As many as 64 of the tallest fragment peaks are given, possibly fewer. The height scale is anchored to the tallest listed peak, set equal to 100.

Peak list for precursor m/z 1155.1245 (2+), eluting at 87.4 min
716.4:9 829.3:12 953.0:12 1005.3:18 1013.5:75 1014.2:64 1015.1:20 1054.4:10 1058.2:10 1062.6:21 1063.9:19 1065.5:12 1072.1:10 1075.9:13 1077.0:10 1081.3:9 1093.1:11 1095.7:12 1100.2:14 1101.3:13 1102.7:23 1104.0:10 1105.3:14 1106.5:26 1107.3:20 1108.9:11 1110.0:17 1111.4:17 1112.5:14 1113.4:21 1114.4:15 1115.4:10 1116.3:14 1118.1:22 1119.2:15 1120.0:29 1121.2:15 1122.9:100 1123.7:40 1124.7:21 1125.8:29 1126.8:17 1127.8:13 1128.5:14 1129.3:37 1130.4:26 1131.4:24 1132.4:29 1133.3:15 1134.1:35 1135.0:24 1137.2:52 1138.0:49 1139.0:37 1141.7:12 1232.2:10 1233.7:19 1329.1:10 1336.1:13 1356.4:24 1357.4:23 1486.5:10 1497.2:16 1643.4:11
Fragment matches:
  716.4 y6
  1128.5 y10
  1013.5 y19++
Best hit: ALVPVAN(+0.98)GTEPMEAVITIDVLR
ID confidence: 0.25
Other contenders: another sequence or form, 0.75
Neutral mass: 2308.234 Da

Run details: The protein sample was treated with trypsin for digestion. Fragmented by CID. The fragment scans are low resolution (about ±0.5 m/z).